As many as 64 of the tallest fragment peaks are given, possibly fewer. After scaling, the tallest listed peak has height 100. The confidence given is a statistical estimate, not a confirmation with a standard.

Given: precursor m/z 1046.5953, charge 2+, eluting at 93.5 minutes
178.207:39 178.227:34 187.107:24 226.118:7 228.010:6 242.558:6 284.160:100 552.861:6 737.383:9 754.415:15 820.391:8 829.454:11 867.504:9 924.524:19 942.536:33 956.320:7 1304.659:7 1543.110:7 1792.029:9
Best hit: QVLLGDQIPK(+114.04)FAVATLPPA - 60%; else something else - 40%
Precursor neutral mass: 2091.176 Da
Identified fragments: 187.11: y2, 284.16: y3, 754.42: b7, 867.50: b8, 924.52: y17-NH3^2+, 737.38: b7-NH3, 1792.03: b16-NH3

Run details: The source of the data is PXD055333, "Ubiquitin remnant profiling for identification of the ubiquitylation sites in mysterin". The sample was prepared from Homo sapiens. Experimental condition: strain: HEK293T; material: cells; genotype: mysterin wild type overexpression; extract: K-ε-GG ubiquitin remnant peptide enrichment. Enzymatic digestion was performed using trypsin. The measurements used Orbitrap Fusion Lumos as the mass spectrometer and HCD for fragmentation.